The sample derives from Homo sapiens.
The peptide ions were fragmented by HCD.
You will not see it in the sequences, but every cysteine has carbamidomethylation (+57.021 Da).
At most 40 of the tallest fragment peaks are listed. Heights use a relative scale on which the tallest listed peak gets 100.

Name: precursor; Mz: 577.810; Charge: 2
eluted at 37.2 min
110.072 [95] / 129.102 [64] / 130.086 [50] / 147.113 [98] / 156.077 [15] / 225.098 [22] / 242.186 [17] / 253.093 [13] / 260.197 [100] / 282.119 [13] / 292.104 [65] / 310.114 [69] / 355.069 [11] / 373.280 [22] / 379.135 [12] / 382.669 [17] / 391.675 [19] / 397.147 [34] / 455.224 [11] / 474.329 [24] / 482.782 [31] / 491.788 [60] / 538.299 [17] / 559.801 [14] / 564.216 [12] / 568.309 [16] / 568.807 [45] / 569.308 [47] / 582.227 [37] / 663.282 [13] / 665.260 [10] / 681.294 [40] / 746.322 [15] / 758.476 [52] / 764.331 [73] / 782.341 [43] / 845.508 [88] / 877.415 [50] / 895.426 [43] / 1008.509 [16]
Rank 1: GDHSGQVTILK (very strong, 99%)
Modifications: none
Chemical formula: C49H83N15O17
Monoisotopic mass: 1153.6091 Da
Taxon: Homo sapiens
Order not fixed by the main ion series: G1-D2, G5-Q6
Fragment assignments:
110.072 → immonium H
129.102 → y1-H2O
130.086 → y1-NH3
147.113 → y1
225.098 → int. HS
242.186 → y2-H2O
253.093 → int. DH
260.197 → y2
282.119 → a3
292.104 → b3-H2O
310.114 → b3
373.280 → y3
379.135 → b4-H2O
382.669 → b8-H2O++
391.675 → b8++
397.147 → b4
474.329 → y4
482.782 → y9-H2O++
491.788 → y9++
564.216 → b6-H2O
568.807 → precursor-H2O++
569.308 → precursor-H2O++ iso1
582.227 → b6
663.282 → b7-H2O
681.294 → b7
758.476 → y7
764.331 → b8-H2O
782.341 → b8
845.508 → y8
877.415 → b9-H2O
895.426 → b9
1008.509 → b10